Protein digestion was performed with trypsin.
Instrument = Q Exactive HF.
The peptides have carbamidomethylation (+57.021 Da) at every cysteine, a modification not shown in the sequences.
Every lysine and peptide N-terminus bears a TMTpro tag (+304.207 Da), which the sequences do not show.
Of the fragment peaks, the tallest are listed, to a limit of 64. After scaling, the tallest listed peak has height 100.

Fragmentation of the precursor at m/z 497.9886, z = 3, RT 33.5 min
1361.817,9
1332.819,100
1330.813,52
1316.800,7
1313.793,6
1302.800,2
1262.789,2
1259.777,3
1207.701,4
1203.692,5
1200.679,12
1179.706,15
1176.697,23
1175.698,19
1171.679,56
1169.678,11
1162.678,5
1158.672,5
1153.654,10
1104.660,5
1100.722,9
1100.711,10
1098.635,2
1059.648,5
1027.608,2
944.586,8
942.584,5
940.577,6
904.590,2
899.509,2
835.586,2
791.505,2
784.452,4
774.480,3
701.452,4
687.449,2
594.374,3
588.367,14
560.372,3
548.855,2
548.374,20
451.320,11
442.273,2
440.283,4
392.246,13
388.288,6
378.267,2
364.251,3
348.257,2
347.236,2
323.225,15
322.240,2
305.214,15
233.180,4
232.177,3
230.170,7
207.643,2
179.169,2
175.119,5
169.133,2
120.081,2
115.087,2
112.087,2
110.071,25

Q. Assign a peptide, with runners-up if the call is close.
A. SPVISRPK
Confidence: 99%

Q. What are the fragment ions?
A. 112.087: imm. R-NH3; 305.214: tag ion; 364.251: a1; 392.246: b1; 451.320: y1; 548.374: y2; 560.372: a3; 588.367: b3; 687.449: y3-NH3; 701.452: b4; 774.480: y4-NH3; 791.505: y4; 904.590: y5; 944.586: b6; 1100.711: y7